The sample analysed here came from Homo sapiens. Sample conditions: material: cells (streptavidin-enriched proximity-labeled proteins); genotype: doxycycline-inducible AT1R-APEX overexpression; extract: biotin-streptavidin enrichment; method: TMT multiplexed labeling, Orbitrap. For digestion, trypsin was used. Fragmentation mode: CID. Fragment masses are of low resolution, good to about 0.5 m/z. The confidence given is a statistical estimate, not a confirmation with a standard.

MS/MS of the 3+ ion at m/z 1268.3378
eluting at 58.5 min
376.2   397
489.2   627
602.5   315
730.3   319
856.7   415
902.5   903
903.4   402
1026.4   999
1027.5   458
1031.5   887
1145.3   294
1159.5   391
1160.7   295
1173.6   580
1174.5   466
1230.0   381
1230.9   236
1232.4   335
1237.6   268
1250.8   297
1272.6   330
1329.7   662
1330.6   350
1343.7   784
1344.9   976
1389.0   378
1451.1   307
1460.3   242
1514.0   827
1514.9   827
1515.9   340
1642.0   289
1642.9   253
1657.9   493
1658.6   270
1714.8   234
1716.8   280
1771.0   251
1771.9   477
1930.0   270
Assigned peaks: 376.2 -> y1+, 489.2 -> y2+, 602.5 -> y3+, 730.3 -> y4+, 902.5 -> y6+, 903.4 -> y6+ isotope, 1026.4 -> b9+, 1027.5 -> b9+ isotope, 1031.5 -> y7+, 1145.3 -> y19++, 1159.5 -> y8+, 1160.7 -> y8+ isotope, 1173.6 -> b10+, 1174.5 -> b10+ isotope, 1230.0 -> y21++, 1237.6 -> b23++, 1272.6 -> y9+ or b11+, 1329.7 -> y10+, 1330.6 -> y10+ isotope, 1343.7 -> b12+, 1389.0 -> y24++, 1451.1 -> b27++, 1642.0 -> b15+, 1642.9 -> b15+ isotope, 1771.0 -> b16+
Peptide matches: {"[+229.1629]-LAGGNDVGIFVAGIQEGTSAEQEGLQEGDQILK[+229.1629] via the M+1 peak": "25%", "[+229.1629]-LAGGN[+0.9840]DVGIFVAGIQEGTSAEQEGLQEGDQILK[+229.1629]": "25%", "[+229.1629]-LAGGNDVGIFVAGIQEGTSAEQ[+0.9840]EGLQEGDQILK[+229.1629]": "20%", "[+229.1629]-LAGGNDVGIFVAGIQ[+0.9840]EGTSAEQEGLQEGDQILK[+229.1629]": "10%"}
Measured neutral mass: 3801.992 Da (M+1 peak)